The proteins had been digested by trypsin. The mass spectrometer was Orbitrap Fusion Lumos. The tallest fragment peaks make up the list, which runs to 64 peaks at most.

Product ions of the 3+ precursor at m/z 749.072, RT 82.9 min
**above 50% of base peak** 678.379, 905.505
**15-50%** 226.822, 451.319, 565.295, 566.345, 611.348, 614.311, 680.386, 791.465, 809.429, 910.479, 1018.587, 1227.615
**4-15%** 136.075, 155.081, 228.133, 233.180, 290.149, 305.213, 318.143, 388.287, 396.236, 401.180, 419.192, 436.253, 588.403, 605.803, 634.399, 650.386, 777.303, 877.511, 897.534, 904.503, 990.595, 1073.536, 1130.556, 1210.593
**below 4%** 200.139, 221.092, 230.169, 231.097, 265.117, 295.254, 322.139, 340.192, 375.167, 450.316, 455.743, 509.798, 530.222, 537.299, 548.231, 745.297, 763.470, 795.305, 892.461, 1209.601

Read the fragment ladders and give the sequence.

The uncharged mass of the precursor at m/z 749.072 (3+) is 2244.194 Da.

y fragments, read from the C-terminus, starting with one water and one proton (19.018):
y1 451.319: +432.301 = K(+304.21)
y2 566.345: +115.026 = D
y3 680.386: +114.041 = N
y4 809.429: +129.043 = E
y5 910.479: +101.050 = T
y6 1073.536: +163.057 = Y
y7 1130.556: +57.020 = G
y8 1227.615: +97.059 = P
Last y -> MH+ (whole peptide): 1017.59 = a gap of unknown composition

b ladder as read from the N-terminus, with a proton (1.007) as the base:
b1 436.253: +435.246 = M with the terminal +304.21
b2 565.295: +129.042 = E
b3 678.379: +113.084 = L/I
b4 791.465: +113.086 = L/I
b5 905.505: +114.040 = N
b6 1018.587: +113.082 = L/I

Record: peptide [TMTpro]-MEILNIPGYTENDK[TMTpro], matched; mass 2244.196 Da, calculated. The masses do not tell L from I, so that choice is not read from the ladders.

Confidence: 0.99
Peak labels: Imm-Y (136.075); int. PG (155.081); int. LN-CO (200.139); int. GY (221.092); int. LN (228.133); int. TE (231.097); int. YT (265.117); tag ion (305.213); int. PGY (318.143); int. GYT (322.139); int. PGYT (419.192); b1 (436.253); y1 (451.319); y5 2+ (455.743); a2 (537.299); int. PGYTE (548.231); b2 (565.295); y2 (566.345); y8-NH3 2+ (605.803); y8 2+ (614.311); a3 (650.386); b3 (678.379); y3 (680.386); a4 (763.470); b4 (791.465); y4 (809.429); a5 (877.511); y5-H2O (892.461); b5 (905.505); y5 (910.479); a6 (990.595); b6 (1018.587); y6 (1073.536); y7 (1130.556); y8-H2O (1209.601); y8-NH3 (1210.593); y8 (1227.615)